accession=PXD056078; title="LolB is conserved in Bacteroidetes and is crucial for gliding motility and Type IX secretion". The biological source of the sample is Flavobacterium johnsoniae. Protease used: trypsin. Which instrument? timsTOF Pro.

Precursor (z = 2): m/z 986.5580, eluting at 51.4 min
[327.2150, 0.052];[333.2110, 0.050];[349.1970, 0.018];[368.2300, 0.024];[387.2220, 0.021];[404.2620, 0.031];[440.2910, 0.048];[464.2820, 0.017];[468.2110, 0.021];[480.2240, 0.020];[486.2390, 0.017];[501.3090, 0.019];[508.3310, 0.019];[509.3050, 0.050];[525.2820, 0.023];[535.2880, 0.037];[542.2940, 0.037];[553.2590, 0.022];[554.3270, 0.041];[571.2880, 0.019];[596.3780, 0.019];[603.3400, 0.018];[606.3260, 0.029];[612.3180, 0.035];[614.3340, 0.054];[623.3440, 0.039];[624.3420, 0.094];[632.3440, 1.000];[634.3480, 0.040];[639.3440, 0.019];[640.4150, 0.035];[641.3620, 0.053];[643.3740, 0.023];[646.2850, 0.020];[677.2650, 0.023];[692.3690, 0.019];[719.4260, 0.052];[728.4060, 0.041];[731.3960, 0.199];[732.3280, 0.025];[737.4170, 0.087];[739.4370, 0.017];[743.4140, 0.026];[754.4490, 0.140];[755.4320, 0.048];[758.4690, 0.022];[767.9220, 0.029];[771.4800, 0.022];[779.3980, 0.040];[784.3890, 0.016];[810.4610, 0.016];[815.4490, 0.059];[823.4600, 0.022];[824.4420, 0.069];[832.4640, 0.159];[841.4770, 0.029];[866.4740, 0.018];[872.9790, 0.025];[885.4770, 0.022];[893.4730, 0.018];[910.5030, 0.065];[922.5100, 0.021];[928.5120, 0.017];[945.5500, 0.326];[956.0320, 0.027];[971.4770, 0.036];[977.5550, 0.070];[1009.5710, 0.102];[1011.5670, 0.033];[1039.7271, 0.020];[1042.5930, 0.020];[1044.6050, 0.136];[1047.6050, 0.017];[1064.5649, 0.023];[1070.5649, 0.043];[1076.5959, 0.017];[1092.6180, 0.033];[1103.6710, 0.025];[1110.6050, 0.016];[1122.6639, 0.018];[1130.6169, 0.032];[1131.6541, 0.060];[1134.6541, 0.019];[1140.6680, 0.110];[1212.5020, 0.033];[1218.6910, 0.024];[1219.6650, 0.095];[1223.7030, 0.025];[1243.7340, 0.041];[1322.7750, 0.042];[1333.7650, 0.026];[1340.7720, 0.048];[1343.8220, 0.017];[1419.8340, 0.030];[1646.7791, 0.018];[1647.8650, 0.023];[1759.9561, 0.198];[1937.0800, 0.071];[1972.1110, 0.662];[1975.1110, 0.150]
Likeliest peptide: VILNNSLSSVITVPMASVK
Probability: 0.99
Lower-ranked matches: -
Mods: none; Error: -3.0 ppm; Explained intensity: 65%; Bonds covered: 12 of 18; From protein: Membrane fusion protein, multidrug efflux system (SAMN05444388_104358, A0A1M5MYU6); Protein positions: 291-309; Protein's organism: Flavobacterium johnsoniae; Order taken from the database: V1-I2, L3-N4, T12-V13, M15-A16, S17-K19
Annotated peaks:
* 333.21 = y3
* 535.29 = y5
* 632.34 = y6
* 832.46 = y8
* 945.55 = y9
* 1044.61 = y10
* 1131.65 = y11
* 1218.69 = y12
* 1759.96 = y17
* 440.29 = b4
* 554.33 = b5
* 641.36 = b6
* 754.45 = b7
* 841.48 = b8
* 928.51 = b9
* 1140.67 = b11
* 1340.77 = b13
* 387.22 = y4-NH3
* 614.33 = y6-H2O
* 815.45 = y8-NH3
* 623.34 = b6-H2O
* 624.34 = b6-NH3
* 737.42 = b7-NH3
* 823.46 = b8-H2O
* 824.44 = b8-NH3
* 910.50 = b9-H2O
* 1009.57 = b10-H2O
* 1122.66 = b11-H2O
* 1223.70 = b12-H2O
* 1322.78 = b13-H2O
* 1419.83 = b14-H2O
* 977.56 = p-H2O 2+
* 1972.11 = p
* 486.24 = int PMASV